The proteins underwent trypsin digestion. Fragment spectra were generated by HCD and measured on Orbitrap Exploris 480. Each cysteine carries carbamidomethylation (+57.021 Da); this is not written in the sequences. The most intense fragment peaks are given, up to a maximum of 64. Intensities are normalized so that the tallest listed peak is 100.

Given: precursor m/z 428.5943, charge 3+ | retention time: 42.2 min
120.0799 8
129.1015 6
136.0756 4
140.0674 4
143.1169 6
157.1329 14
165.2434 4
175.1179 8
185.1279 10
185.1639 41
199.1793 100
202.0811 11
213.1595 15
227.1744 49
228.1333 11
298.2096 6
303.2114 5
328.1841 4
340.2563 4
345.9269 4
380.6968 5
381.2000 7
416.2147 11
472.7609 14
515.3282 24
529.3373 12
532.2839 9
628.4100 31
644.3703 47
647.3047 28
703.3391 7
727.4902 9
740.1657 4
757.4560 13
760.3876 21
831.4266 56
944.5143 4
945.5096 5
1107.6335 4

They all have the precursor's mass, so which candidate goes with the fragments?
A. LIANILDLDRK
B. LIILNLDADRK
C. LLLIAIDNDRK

C - LLLIAIDNDRK.

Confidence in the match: 0.99
Peak assignments: 199.18 a(2), 831.43 y(7), 227.17 b(2), 647.30 y(5), 760.39 y(6), 157.13 internal IA-28, 472.76 y(8)(2+), 416.21 y(7)(2+), 185.13 internal IA, 532.28 y(4), 298.21 internal LIA, 129.10 y(1)-18, 303.21 y(2), 380.70 y(6)(2+), 945.51 y(8)+i, 944.51 y(8), 340.26 b(3)